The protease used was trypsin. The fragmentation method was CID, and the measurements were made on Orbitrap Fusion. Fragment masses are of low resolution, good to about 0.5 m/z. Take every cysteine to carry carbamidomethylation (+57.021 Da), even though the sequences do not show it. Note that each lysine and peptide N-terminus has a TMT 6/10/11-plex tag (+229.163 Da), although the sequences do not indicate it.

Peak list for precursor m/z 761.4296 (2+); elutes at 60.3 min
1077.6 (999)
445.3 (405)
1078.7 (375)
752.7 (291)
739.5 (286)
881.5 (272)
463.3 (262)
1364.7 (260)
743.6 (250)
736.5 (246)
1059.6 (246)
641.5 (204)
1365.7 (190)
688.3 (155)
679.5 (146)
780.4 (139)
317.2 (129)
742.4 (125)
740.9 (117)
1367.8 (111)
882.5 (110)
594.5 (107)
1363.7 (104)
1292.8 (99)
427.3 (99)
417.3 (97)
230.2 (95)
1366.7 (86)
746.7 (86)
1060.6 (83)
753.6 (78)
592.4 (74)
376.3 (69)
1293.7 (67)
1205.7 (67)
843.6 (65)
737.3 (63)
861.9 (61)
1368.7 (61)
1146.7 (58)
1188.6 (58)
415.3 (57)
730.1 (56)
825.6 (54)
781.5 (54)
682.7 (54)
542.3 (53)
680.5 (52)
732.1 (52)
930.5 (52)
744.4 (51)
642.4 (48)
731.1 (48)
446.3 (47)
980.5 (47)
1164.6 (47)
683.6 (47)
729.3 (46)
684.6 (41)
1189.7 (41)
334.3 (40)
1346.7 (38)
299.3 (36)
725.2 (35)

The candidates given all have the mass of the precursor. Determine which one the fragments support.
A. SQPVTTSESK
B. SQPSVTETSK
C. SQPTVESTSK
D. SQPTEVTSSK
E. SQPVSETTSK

A fits best. A count of matched b and y ions gives 18 for A, 10 for B, 12 for C, 10 for D and 12 for E.

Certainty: 99%
Labelled peaks: {"y1+": 376.3, "y2+": 463.3, "y3+": 592.4, "y4+": 679.5, "y5+": 780.4, "y6+": 881.5, "y7+": 980.5, "y8+": 1077.6, "y9+": 1205.7, "b1+": 317.2, "b2+": 445.3, "b3+": 542.3, "b4+": 641.5, "b5+": 742.4, "b6+": 843.6, "b7+": 930.5, "b9+": 1146.7, "y9-NH3+": 1188.6, "y9-H2O++": 594.5, "b2-H2O+": 427.3, "b6-H2O+": 825.6, "a2+": 417.3, "b8+ or y8-H2O+": 1059.6, "parent-H2O++": 752.7, "b4+ isotope": 642.4, "y4+ isotope": 680.5, "y5+ isotope": 781.5, "y6+ isotope": 882.5, "y8+ isotope": 1078.7, "y9-NH3+ isotope": 1189.7}